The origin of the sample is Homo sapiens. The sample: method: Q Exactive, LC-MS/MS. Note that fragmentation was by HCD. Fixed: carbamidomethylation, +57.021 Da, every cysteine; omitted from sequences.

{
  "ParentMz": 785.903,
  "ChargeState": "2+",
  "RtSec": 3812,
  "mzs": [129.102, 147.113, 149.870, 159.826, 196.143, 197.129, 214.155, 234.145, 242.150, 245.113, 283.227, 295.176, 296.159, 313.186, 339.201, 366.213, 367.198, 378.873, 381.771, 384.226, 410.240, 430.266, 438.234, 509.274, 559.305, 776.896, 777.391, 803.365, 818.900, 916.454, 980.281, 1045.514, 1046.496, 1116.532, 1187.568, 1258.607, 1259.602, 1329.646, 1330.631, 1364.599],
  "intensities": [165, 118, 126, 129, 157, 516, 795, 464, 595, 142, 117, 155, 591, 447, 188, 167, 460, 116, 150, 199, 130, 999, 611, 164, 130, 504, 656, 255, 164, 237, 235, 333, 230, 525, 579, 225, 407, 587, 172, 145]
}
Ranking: {"QLAAAAEIDEEPVSK": "99%"}
Modified residues: none | Calculated mass: 1569.7886 Da | Explained intensity: 80% | Bonds covered: 11 of 14 | Protein match: Nascent polypeptide-associated complex subunit alpha (NACA, Q13765) | Location: 52-66 | Organism: Homo sapiens | Precursor neutral mass: 1569.791 Da
Peak labels:
y(1)-H2O+	129.102
y(1)+	147.113
internal PV	197.129
a(2)+	214.155
y(2)+	234.145
b(2)+	242.150
b(3)-H2O+	295.176
b(3)-NH3+	296.159
b(3)+	313.186
b(4)-H2O+	366.213
b(4)-NH3+	367.198
b(4)+	384.226
y(4)+	430.266
b(5)-NH3+	438.234
b(6)-NH3+	509.274
y(5)+	559.305
precursor-H2O++	776.896
precursor-NH3++	777.391
y(7)+	803.365
y(8)+	916.454
y(9)+	1045.514
y(10)+	1116.532
y(11)+	1187.568
y(12)+	1258.607
y(13)+	1329.646